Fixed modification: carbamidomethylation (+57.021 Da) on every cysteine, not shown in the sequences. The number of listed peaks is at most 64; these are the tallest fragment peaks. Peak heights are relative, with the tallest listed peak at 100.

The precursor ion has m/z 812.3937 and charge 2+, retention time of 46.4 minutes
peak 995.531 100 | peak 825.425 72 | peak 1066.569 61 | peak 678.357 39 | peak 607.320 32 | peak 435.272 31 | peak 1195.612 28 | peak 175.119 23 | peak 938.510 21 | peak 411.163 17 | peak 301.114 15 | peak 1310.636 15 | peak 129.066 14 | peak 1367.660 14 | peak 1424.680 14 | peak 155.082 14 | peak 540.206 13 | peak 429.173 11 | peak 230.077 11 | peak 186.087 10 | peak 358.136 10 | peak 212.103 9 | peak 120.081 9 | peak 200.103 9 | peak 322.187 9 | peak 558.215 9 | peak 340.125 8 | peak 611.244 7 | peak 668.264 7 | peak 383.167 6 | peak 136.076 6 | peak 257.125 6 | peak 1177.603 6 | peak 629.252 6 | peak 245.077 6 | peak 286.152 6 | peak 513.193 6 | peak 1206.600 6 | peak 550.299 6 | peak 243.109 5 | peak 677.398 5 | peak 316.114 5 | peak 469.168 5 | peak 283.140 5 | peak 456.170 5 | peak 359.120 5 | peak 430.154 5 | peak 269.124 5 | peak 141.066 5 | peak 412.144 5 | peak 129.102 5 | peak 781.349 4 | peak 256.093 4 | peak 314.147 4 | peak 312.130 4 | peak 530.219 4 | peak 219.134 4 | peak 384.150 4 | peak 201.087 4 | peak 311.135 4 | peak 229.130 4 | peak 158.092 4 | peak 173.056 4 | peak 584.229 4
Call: AGAGGDEAGLFAGDLFR - confident
Calculated monoisotopic mass: 1622.7689 Da; Error: +2.4 ppm; Matched intensity: 83%; Backbone bonds with an ion: 15 of 16; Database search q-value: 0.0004; Protein: Peptide chain release factor 1 (prfA, A0A1H2R477); Protein positions: 116-132
What each peak is: 995.531 y9, 825.425 y7, 1066.569 y10, 678.357 y6, 607.320 y5, 435.272 y3, 1195.612 y11, 175.119 y1, 938.510 y8, 411.163 b6-H2O, 301.114 int AGGD, 1310.636 y12, 129.066 b2, 1367.660 y13, 1424.680 y14, 540.206 b7-H2O, 429.173 b6, 230.077 int GGD, 186.087 int GAG, 120.081 immonium F, 200.103 b3, 322.187 y2, 558.215 b7, 611.244 b8-H2O, 668.264 b9-H2O, 257.125 b4, 1177.603 y11-H2O, 629.252 b8, 245.077 int DE, 286.152 a5, 550.299 y4, 243.109 int GAGG, 316.114 int DEA, 359.120 int GGDE, 781.349 b10-H2O, 314.147 b5, 530.219 a7, 201.087 int EA, 229.130 a4, 158.092 y1-NH3, 173.056 int GD

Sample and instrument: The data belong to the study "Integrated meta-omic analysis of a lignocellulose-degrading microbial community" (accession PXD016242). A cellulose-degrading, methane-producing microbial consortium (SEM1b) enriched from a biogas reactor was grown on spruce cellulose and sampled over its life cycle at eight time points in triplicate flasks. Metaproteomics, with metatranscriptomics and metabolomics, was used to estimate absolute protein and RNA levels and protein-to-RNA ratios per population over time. Experimental condition: organism: SEM1b microbial consortium (Ruminiclostridium thermocellum, Coprothermobacter proteolyticus, Methanothermobacter thermautotrophicus and others); material: cells from culture; medium: spruce cellulose medium; time: 38 h. Digestion of the proteins employed trypsin. Spectra were recorded on Q Exactive using HCD fragmentation.